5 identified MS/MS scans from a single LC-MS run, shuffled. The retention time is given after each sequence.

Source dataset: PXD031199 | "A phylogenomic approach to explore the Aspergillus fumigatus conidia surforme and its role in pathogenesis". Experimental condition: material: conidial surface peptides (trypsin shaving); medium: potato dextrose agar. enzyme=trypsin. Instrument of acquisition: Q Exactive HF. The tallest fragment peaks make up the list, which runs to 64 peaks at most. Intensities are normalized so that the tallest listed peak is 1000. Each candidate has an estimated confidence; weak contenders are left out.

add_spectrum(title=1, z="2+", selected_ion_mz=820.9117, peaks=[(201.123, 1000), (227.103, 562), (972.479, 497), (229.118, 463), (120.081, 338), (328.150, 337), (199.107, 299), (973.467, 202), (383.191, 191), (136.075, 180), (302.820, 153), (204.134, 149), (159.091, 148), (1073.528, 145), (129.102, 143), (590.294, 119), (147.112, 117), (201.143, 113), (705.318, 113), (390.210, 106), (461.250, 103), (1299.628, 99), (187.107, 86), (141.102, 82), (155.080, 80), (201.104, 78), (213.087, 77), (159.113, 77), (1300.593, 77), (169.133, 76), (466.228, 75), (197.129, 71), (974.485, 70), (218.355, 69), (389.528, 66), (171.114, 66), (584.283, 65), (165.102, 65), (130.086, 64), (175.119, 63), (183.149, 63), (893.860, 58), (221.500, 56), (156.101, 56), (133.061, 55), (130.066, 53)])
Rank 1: DILPETPGLDEAWGK
Probability: 99%
Peak annotations: y1-H2O at 129.102; y1-NH3 at 130.086; y1 at 147.112; int. PG at 155.080; W immonium at 159.091; int. GL at 171.114; y2-NH3 at 187.107; int. TP at 199.107; a2 at 201.123; y2 at 204.134; int. PE at 227.103; b2 at 229.118; int. PET at 328.150; int. PGLD at 383.191; y3 at 390.210; y4 at 461.250; y5 at 590.294; y6 at 705.318; y9 at 972.479; y10 at 1073.528; y12 at 1299.628
Recorded at 55.4 min

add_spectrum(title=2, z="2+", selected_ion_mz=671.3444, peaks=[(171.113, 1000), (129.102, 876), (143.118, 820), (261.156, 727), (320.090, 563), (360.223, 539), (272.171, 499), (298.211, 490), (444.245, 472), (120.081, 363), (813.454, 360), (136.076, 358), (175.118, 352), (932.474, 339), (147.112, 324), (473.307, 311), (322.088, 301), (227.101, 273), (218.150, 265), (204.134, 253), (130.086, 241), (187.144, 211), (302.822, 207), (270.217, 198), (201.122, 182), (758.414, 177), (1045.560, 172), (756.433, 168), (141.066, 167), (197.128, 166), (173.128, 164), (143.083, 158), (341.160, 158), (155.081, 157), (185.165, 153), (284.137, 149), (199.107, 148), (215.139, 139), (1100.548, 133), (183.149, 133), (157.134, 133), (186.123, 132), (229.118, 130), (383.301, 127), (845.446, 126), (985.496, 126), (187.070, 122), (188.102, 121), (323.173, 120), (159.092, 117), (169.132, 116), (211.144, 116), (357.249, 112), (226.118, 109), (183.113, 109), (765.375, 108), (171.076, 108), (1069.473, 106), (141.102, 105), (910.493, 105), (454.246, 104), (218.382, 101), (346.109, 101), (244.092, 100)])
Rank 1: VAADGDGPWLVGGK
Probability: 99%
Peak annotations: y1-H2O at 129.102; y1-NH3 at 130.086; a2 at 143.118; y1 at 147.112; W immonium at 159.092; b2 at 171.113; y2-H2O at 186.123; y2 at 204.134; int. ADG at 244.092; y3 at 261.156; int. GPW at 341.160; y4 at 360.223; int. GPWL at 454.246; y5 at 473.307; y7 at 756.433; y8 at 813.454; y10 at 985.496
Recorded at 46.3 min

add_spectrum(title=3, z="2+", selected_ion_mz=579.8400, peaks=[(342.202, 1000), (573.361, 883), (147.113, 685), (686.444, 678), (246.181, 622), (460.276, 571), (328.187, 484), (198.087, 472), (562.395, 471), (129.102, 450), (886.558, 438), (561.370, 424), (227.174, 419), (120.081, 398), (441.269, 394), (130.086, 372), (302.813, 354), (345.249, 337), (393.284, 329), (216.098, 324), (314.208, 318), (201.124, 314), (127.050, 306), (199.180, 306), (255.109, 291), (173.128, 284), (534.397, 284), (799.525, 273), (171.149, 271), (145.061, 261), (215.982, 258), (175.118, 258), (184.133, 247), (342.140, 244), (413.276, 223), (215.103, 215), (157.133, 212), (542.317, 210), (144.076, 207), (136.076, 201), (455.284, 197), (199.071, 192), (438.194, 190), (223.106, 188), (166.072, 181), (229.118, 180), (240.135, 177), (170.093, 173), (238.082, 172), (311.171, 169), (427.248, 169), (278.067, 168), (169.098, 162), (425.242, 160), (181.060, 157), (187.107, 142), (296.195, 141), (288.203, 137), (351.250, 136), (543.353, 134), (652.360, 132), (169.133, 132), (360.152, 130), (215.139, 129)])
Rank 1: GSQSLILDVVK
Probability: 99%
Peak annotations: b2-H2O at 127.050; y1-H2O at 129.102; y1-NH3 at 130.086; b2 at 145.061; y1 at 147.113; y2 at 246.181; b3-H2O at 255.109; int. SLI-H2O at 296.195; int. SLI at 314.208; int. LDV at 328.187; b4-H2O at 342.140; int. ILD at 342.202; y3 at 345.249; b4 at 360.152; int. ILDV at 441.269; int. LILD at 455.284; y4 at 460.276; y5 at 573.361; y6 at 686.444; y7 at 799.525; y8 at 886.558
Recorded at 52.2 min

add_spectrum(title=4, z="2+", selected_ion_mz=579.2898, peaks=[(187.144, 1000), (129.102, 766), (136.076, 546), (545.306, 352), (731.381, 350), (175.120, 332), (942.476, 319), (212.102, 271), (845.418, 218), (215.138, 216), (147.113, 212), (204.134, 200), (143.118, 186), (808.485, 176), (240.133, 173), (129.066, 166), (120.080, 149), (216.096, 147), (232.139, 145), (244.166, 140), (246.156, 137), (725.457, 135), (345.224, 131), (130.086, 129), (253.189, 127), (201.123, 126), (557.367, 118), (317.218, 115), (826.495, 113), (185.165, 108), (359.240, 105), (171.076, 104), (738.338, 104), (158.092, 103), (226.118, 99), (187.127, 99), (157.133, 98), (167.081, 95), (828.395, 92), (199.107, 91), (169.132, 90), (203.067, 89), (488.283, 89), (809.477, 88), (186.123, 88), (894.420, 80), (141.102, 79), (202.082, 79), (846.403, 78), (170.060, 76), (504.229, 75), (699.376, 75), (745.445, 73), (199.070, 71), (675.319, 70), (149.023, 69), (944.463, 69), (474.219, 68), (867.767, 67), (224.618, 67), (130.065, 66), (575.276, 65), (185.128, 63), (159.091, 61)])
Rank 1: TNPNWGEIAR
Probability: 99%
Peak annotations: y1-NH3 at 158.092; W immonium at 159.091; y1 at 175.120; b2-NH3 at 199.070; b2 at 216.096; y2 at 246.156; y3 at 359.240; y4 at 488.283; y5 at 545.306; y6 at 731.381; y7-NH3 at 828.395; y7 at 845.418; b8-H2O at 894.420; y8 at 942.476
Recorded at 42.8 min

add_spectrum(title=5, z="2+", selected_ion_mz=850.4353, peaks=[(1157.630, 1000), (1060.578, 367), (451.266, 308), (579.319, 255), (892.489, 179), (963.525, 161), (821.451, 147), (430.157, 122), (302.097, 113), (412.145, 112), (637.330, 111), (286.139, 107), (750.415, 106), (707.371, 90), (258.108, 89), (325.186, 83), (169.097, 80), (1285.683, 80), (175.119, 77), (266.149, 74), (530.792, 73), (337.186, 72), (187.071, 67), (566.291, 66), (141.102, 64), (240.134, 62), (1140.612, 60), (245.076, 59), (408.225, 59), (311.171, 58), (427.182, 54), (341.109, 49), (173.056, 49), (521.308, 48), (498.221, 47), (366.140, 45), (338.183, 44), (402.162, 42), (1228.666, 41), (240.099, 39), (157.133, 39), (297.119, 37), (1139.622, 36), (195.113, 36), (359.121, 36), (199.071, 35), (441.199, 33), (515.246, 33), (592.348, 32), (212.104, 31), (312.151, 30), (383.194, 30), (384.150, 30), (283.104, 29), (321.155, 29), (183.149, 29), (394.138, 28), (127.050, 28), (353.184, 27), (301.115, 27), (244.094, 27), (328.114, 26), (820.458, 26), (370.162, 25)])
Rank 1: IGDEGAPPAAALADIYR
Probability: 99%
Peak annotations: int. AP-CO at 141.102; int. AP at 169.097; int. GD at 173.056; y1 at 175.119; int. EG at 187.071; int. PP at 195.113; int. EGA-H2O at 240.099; int. PAA at 240.134; int. DE at 245.076; int. EGA at 258.108; int. APP at 266.149; b3 at 286.139; int. GDE at 302.097; int. PAAA at 311.171; y2-NH3 at 321.155; int. APPA at 337.186; y2 at 338.183; int. GDEG at 359.121; int. PPAAA at 408.225; y3 at 451.266; int. PPAAAL at 521.308; y10 2+ at 530.792; y4 at 566.291; y11 2+ at 579.319; y5 at 637.330; y6 at 750.415; y7 at 821.451; y8 at 892.489; y9 at 963.525; y10 at 1060.578; y11-H2O at 1139.622; y11-NH3 at 1140.612; y11 at 1157.630; y12 at 1228.666; y13 at 1285.683
Recorded at 54.4 min